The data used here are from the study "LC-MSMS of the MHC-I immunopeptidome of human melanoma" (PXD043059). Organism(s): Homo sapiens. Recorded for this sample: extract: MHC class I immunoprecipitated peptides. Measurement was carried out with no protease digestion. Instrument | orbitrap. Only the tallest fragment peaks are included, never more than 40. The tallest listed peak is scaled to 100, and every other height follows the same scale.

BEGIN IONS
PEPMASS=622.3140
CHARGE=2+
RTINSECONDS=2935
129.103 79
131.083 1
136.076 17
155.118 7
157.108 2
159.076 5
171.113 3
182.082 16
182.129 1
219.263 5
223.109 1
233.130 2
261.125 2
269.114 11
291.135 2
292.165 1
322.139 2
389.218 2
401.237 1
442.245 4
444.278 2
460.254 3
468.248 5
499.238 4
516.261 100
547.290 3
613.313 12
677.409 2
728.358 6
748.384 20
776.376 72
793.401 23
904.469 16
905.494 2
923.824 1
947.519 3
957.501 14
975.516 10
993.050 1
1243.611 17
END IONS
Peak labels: 182.082 [y1 +Y], 269.114 [y2 +S], 468.248 [y4 +KA], 728.358 [y6 +PY], 401.237 [b3 +RIM], 516.261 [b4 +D], 613.313 [b5 +P], 776.376 [b6 +Y], 904.469 [b7 +K], 975.516 [b8 +A], 322.139 [y3-H2O], 499.238 [b4-NH3], 957.501 [b8-H2O], 748.384 [a6], 947.519 [a8], 1243.611 [precursor], 131.083 [int. AS-CO], 159.076 [int. AS], 233.130 [int. PY-CO], 261.125 [int. PY], 292.165 [int. YK], 389.218 [int. PYK], 460.254 [int. PYKA], 547.290 [int. PYKAS], 136.076 [Y immonium]
Assignment: RIMDPYKASY
Match probability: 0.99
Calculated monoisotopic mass: 1242.6067 Da
Bond coverage: 7 of 9
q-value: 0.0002
Taxon: Homo sapiens
Precursor neutral mass: 1242.613 Da